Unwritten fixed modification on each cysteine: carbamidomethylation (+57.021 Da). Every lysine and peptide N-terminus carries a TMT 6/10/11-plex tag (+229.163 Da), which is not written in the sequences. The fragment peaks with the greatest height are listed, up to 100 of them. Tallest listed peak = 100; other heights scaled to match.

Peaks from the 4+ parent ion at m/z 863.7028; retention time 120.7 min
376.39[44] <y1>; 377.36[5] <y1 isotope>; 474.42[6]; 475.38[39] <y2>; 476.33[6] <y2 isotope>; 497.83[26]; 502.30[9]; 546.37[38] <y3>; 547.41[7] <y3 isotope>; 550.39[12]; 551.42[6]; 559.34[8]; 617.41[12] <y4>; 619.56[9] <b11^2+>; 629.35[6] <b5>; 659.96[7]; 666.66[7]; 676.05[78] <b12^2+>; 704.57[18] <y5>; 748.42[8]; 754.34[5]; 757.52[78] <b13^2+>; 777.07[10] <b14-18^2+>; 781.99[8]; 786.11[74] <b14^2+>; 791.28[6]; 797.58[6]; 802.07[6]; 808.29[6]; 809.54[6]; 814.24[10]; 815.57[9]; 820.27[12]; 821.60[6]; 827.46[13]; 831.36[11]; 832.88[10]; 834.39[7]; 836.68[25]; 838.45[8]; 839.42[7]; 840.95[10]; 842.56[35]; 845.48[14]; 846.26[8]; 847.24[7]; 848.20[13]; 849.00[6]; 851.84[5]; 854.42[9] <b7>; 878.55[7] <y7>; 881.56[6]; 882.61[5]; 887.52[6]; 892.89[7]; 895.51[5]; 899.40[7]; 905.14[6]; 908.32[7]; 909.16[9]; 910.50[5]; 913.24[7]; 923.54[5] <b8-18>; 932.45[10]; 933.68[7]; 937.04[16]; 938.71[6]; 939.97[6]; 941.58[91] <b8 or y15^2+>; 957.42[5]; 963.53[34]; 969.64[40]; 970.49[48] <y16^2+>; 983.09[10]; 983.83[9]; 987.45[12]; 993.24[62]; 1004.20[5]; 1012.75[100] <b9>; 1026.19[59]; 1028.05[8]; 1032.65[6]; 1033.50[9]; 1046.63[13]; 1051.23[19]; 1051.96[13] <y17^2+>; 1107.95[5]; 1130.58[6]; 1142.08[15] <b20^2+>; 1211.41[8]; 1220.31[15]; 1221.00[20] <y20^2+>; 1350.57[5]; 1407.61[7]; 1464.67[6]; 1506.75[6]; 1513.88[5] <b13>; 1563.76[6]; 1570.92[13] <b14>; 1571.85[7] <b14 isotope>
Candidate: GPTSGPQSAPQIYGPPQYNIQYSSSAAVK
Match probability: 0.99
Alternative assignments: n/a
Mods: only the fixed ones
Calculated mass: 3450.7825 Da
Error: -0.1 ppm
Matched intensity: 48%
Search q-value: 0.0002
Source protein: Erbin (ERBIN, Q96RT1)
Species: Homo sapiens

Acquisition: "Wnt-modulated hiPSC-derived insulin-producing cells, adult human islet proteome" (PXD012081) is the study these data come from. The sample was sourced from Homo sapiens. Digestion: trypsin. MS2 spectra: CID, acquired on Orbitrap Fusion. Fragment m/z values are accurate only to about 0.5.